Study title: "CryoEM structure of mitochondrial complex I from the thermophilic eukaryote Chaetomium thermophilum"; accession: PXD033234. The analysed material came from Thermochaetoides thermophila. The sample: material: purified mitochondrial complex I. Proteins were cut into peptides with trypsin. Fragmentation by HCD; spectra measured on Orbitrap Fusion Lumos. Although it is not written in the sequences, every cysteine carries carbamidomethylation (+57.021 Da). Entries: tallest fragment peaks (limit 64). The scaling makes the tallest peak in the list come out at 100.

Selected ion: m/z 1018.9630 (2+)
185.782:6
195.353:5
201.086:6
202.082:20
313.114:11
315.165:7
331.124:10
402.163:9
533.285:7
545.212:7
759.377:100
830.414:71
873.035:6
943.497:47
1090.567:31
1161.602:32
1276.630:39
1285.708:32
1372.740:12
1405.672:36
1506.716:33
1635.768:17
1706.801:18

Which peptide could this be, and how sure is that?
NSEAETEDAFLAPETWAR, confident

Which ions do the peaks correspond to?
internal EA 201.086
b2 202.082
b3-H2O 313.114
b3 331.124
b4 402.163
y4 533.285
y6 759.377
y7 830.414
y8 943.497
y9 1090.567
y10 1161.602
y11 1276.630
y12 1405.672
y13 1506.716
y14 1635.768
y15 1706.801